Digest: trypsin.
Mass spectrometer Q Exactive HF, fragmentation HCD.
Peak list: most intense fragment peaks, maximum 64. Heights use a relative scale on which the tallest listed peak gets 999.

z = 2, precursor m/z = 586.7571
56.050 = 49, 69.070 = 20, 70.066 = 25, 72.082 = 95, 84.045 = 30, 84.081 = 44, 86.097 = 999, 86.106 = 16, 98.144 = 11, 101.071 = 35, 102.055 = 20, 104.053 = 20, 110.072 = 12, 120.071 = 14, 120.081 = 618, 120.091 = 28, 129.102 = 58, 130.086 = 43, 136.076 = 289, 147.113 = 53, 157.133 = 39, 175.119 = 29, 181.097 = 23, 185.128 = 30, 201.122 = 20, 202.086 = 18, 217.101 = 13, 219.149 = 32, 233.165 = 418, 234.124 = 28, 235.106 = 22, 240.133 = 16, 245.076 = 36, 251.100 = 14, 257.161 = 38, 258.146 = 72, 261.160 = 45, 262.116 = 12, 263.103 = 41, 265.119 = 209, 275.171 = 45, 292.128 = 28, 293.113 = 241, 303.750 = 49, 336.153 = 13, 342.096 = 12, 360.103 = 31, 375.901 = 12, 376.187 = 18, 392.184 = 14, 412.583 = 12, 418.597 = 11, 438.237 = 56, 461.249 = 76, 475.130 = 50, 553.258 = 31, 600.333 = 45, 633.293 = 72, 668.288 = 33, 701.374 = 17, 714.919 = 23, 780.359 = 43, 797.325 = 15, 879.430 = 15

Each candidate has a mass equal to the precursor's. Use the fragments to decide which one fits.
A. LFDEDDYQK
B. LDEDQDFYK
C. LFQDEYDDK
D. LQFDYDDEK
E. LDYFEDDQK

Answer: A, LFDEDDYQK.

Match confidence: high
Ion assignments: 86.097 [imm. L/I], 120.081 [imm. F], 233.165 [a2+], 136.076 [imm. Y], 258.146 [y2-NH3+], 129.102 [y1-H2O+], 438.237 [y3+], 147.113 [y1+], 475.130 [internal-DEDD], 275.171 [y2+], 261.160 [b2+], 84.081 [imm. K-NH3], 130.086 [y1-NH3+], 263.103 [internal-FD], 257.161 [y2-H2O+], 245.076 [internal-DE], 101.071 [imm. Q], 668.288 [y5+], 553.258 [y4+], 360.103 [internal-DED], 84.045 [imm. E-H2O], 292.128 [internal-YQ], 235.106 [internal-FD-CO], 102.055 [imm. E], 376.187 [b3+], 797.325 [y6+]